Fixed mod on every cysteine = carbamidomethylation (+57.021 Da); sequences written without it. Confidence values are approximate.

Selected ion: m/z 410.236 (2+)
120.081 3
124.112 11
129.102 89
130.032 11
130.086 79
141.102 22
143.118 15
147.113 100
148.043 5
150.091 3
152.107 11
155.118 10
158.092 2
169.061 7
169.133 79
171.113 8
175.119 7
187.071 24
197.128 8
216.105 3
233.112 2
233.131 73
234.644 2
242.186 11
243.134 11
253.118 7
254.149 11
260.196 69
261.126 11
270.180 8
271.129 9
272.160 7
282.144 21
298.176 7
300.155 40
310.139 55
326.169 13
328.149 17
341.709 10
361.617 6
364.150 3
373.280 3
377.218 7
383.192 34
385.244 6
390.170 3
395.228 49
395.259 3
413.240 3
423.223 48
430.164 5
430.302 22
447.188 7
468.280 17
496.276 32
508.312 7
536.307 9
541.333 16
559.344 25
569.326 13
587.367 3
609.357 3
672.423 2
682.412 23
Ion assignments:
147.113: y1+
260.196: y2+
373.280: y3+
430.302: y4+
559.344: y5+
672.423: y6+
261.126: b2+
390.170: b3+
447.188: b4+
129.102: y1-H2O+
130.086: y1-NH3+
242.186: y2-H2O+
541.333: y5-H2O+
197.128: b2-CH4SO+
326.169: b3-CH4SO+
383.192: b4-CH4SO+
496.276: b5-CH4SO+
609.357: b6-CH4SO+
233.131: a2+
282.144: internal IEG-H2O
300.155: internal IEG
413.240: internal IEGI
Possible identities: {"M(+15.99)IEGILK": "confident"}
Mods: oxidation on M1
Matched intensity: 54%
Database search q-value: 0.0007
Residues whose order the peaks leave open: none

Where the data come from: Digest: trypsin. MS/MS acquired on Orbitrap Fusion.